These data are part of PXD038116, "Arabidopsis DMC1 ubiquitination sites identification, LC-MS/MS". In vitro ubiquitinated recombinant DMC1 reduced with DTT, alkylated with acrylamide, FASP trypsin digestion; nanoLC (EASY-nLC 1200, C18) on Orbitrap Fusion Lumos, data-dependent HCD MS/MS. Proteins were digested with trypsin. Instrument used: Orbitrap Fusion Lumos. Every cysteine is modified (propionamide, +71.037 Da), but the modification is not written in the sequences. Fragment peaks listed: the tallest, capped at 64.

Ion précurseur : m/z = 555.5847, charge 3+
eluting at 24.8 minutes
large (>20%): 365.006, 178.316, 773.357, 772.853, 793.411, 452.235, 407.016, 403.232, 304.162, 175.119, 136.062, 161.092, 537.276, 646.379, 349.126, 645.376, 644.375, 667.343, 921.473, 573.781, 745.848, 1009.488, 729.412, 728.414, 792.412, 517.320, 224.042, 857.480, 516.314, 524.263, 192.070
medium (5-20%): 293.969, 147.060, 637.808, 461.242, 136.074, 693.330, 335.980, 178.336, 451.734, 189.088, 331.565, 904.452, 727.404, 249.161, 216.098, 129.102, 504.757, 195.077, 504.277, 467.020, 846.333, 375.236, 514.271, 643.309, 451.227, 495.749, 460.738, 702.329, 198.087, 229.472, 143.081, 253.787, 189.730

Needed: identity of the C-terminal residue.
Arginine, written R.

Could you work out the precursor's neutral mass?
1663.732 Da [(m/z − 1.00728) × 3].

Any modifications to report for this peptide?
No modification to report.

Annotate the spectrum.
175.119 is y1, 375.236 is y3, 504.277 is y4, 667.343 is y5, 1009.488 is y8, 573.781 is y9++, 637.808 is y11++, 702.329 is y12++, 745.848 is y13++, 693.330 is y12-H2O++, 147.060 is a1, 136.074 is imm. Y

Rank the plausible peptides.
CSEGAHDQVYETVR, 0.99